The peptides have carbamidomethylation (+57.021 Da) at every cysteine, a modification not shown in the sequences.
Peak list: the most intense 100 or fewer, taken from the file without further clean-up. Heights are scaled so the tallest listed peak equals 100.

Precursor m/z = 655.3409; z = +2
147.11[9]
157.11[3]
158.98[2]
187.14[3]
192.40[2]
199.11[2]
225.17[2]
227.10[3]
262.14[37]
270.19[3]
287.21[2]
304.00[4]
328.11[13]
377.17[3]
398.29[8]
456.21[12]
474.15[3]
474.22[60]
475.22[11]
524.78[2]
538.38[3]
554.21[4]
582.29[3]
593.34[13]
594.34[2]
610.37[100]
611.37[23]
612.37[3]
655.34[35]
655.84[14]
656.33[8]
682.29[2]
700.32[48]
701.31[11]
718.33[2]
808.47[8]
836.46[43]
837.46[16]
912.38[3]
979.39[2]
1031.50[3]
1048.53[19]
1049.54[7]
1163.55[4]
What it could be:
1. RLKPDPEPDDK [secure]
Mods: none
Mass error: -0.1 ppm
Bond coverage: 7 of 10
From protein: PSME3-interacting protein (PSME3IP1, Q9GZU8)
Residues the ladder does not order: R1-L2, P4-D5, P6-E7
Ion assignments:
* 147.11 = y1
* 199.11 = internal PE-CO
* 227.10 = internal PE
* 262.14 = y2
* 270.19 = b2
* 328.11 = internal PDD
* 377.17 = y3
* 398.29 = b3
* 456.21 = y4-H2O
* 474.22 = y4
* 475.22 = y4+i
* 524.78 = b9(2+)
* 554.21 = internal PEPDD
* 582.29 = b10(2+)
* 593.34 = b5-NH3
* 594.34 = b5-NH3+i
* 610.37 = b5
* 611.37 = b5+i
* 612.37 = b5+2i
* 655.34 = precursor(2+)
* 655.84 = precursor(2+)+i
* 682.29 = y6-H2O
* 700.32 = y6
* 701.31 = y6+i
* 808.47 = a7
* 836.46 = b7
* 912.38 = y8
* 1031.50 = b9-NH3
* 1048.53 = b9
* 1049.54 = b9+i
* 1163.55 = b10

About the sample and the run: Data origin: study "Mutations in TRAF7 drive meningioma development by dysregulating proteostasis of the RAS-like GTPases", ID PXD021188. Organism(s): Homo sapiens. Sample conditions: material: primary meningeal cells; extract: tryptic digest, total proteome. Protein cleavage by trypsin. Spectra were acquired on Q Exactive HF.